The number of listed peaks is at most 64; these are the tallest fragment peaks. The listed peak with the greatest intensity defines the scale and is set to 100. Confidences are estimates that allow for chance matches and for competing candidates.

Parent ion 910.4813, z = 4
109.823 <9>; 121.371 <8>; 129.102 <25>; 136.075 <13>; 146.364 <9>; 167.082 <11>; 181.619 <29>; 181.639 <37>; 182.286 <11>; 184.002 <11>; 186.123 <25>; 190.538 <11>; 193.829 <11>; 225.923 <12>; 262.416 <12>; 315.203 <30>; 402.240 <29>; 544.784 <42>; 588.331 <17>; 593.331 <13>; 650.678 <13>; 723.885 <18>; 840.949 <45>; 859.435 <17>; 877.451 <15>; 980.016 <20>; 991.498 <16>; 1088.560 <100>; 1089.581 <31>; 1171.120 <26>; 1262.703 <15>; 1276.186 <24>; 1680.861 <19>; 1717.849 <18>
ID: NVKPRPLSPYASYEDLKPPTSPIPNSTTSVSPAK (prob. 90%)
Modifications: none | Formula: C163H260N42O52 | Monoisotopic mass: 3637.8992 Da | Error: -0.8 ppm | Bond coverage: 9 of 33 | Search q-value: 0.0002
Interpreted peaks:
mz,ion
1088.560,y11
840.949,y17^2+
544.784,y11^2+
315.203,y3
402.240,y4
1171.120,b21^2+
186.123,a2
129.102,y1-H2O
1276.186,b23^2+
980.016,b17^2+
1680.861,y17
1717.849,b15
859.435,b15^2+
588.331,y6
991.498,y10
877.451,y9
136.075,immonium Y
593.331,internal PPTSPI

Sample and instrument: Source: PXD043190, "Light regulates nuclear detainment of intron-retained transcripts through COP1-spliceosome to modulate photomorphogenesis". The sample derives from Arabidopsis thaliana. Immunoprecipitation of tagged DCS proteins, on-bead Lys-C/trypsin digestion, StageTip cleanup; Easy-nLC 1200 with a 35 cm C18 column, 75 min gradient; Orbitrap Eclipse DDA with HCD fragmentation and ion-trap MS2. Proteins were proteolysed with trypsin. The technique used to fragment the peptides was HCD.